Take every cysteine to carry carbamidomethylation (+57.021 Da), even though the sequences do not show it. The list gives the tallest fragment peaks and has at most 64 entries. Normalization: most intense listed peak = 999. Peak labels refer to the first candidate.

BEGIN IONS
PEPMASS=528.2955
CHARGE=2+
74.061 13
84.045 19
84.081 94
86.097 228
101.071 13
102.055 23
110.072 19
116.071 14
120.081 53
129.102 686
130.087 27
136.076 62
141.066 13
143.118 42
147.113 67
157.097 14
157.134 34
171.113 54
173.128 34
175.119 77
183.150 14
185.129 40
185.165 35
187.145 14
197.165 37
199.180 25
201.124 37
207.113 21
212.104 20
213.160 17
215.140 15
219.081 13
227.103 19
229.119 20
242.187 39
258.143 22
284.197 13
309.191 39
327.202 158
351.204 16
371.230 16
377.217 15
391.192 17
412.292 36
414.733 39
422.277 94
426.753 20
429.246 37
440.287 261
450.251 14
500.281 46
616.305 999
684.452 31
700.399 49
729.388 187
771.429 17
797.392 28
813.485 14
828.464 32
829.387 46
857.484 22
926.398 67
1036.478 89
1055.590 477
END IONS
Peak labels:
84.045	immonium E-H2O
84.081	immonium K-NH3
86.097	immonium L/I
101.071	immonium Q
102.055	immonium E
171.113	a2
175.119	y1
242.187	int(LK)
309.191	b3-H2O
327.202	b3
391.192	y3
412.292	a4
422.277	b4-H2O
429.246	y7(2+)
440.287	b4
616.305	y5
729.388	y6
857.484	y7
1055.590	p
Top candidate: (fo)-GLKIPQSER
ID confidence: 0.75
Close rivals: something unlisted (0.25)
Measured neutral mass: 1054.576 Da

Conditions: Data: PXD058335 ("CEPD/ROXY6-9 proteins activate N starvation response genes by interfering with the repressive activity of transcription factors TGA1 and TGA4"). The sample derives from Arabidopsis thaliana. Sample details: strain: Col-0; material: root; treatment: biotin 150 µM, 1 h; extract: streptavidin pull-down of biotinylated proteins. The peptides come from proteins digested with trypsin. MS/MS acquired on Q Exactive HF. Fragment m/z values are singly charged equivalents where a charge could be assigned, and as recorded otherwise.